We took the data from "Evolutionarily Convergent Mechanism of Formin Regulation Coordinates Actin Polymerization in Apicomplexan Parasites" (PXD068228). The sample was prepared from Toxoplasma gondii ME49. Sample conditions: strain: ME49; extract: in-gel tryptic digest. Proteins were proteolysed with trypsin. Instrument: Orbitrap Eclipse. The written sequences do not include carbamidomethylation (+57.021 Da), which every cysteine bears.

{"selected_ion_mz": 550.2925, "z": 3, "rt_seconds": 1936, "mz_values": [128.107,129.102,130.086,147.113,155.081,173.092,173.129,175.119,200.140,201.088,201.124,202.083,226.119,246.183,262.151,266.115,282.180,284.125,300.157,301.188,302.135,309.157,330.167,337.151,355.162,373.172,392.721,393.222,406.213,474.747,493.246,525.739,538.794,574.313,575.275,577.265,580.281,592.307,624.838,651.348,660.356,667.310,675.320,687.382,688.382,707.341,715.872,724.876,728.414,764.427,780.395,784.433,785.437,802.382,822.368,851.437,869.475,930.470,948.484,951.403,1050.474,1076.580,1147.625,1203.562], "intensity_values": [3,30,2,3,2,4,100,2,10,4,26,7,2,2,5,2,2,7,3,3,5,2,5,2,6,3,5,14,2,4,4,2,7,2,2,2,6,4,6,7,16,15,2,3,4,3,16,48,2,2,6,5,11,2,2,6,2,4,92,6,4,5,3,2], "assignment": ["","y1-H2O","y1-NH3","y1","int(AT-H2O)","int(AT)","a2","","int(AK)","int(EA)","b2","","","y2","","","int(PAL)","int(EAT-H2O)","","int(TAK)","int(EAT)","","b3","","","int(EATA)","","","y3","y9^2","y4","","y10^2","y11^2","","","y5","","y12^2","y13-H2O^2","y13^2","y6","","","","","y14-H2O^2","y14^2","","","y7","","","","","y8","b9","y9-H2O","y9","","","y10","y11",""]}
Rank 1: SIEATAKPALSSSCVK - very high
PTMs: only the fixed ones
Molecular formula: C69H121N19O25S
Monoisotopic mass: 1647.8502 Da
Error: +3.3 ppm
Share of listed intensity explained: 81%
Cleavages seen: 14 of 15
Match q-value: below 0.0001
Source protein: Uncharacterized protein (TGME49_248740, S8G0I2)
Position in protein: 871-886
Species: Toxoplasma gondii
Probably co-isolated: TVVAEVVEDDSKDSR (3+), giving y1 175.12, y2 262.15, y5 592.31, y7 822.37, y8 951.40, y9 1050.47